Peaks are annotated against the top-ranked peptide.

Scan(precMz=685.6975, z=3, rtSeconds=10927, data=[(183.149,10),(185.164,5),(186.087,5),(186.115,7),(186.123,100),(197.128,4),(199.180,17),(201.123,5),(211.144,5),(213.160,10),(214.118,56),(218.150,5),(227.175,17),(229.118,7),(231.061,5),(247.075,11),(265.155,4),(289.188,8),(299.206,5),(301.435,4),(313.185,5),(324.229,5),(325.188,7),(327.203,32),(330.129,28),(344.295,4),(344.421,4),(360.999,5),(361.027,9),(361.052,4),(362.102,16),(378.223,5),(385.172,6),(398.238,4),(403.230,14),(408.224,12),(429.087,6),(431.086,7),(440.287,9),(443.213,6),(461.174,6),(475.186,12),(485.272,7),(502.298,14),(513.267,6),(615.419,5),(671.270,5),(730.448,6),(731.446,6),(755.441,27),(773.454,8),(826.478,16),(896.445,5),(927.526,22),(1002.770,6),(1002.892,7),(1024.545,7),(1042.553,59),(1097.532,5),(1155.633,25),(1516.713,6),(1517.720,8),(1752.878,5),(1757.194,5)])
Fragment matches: internal VL-CO 185.164, internal NA 186.087, a2+ 186.123, internal T(-h2o)I 197.128, internal LL-CO 199.180, y2-NH3+ 201.123, internal VL 213.160, b2+ 214.118, y2+ 218.150, internal LL 227.175, internal ID 229.118, internal DD 231.061, internal DM 247.075, y3+ 289.188, a3+ 299.206, internal AGT(-h2o)I 325.188, b3+ 327.203, internal VDD 330.129, internal DDM 362.102, y8++ 378.223, internal IVNA 398.238, y4+ 403.230, b4+ 440.287, internal LVDD 443.213, internal DDMI 475.186, y5-NH3+ 485.272, y5+ 502.298, y11-NH3++ 513.267, y8+ 755.441, y9+ 826.478, y10+ 927.526, y11-H2O+ 1024.545, y11+ 1042.553, y12+ 1155.633
Leading candidate: NVLLVDDMIDTAGT(-h2o)IVNAAK (confidence 0.80)
Observed mass: 2054.071 Da

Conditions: Species sampled: Chlorobaculum tepidum TLS. Recorded for this sample: material: whole cell lysate; time: 40 hours post incubation. Proteins were cut into peptides with trypsin. The method of fragmentation was HCD.